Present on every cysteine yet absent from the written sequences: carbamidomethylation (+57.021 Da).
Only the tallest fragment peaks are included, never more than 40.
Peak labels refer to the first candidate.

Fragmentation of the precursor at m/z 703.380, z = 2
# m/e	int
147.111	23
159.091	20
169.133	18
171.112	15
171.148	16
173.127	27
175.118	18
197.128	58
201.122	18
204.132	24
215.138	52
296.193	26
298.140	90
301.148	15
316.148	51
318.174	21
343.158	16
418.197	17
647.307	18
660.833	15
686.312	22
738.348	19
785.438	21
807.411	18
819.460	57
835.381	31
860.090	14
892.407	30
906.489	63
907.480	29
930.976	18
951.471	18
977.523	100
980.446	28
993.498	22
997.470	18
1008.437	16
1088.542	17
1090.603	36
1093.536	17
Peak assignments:
* 147.111 = y1 +K
* 819.460 = y7
* 906.489 = y8 +S
* 977.523 = y9 +A
* 1090.603 = y10 +L
* 316.148 = b3 +DSL
* 298.140 = b3-18
Interpretation: DSLLASPVAEYLK
Confidence in the match: probable
Elemental formula: C64H104N14O21
Explained intensity: 36%
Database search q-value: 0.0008
Taxon: Cricetulus griseus
Specificity: one end was not made by the enzyme
Residues the ladder does not order: D1-L3, P7-L12

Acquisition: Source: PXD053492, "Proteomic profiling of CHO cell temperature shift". The specimen is from Cricetulus griseus. Experimental condition: strain: CHO-K1 (monoclonal antibody producing); material: cells; medium: SFM-II; treatment: temperature shift to 31 °C. Digested with trypsin. Instrument = Orbitrap Eclipse; fragmentation = HCD.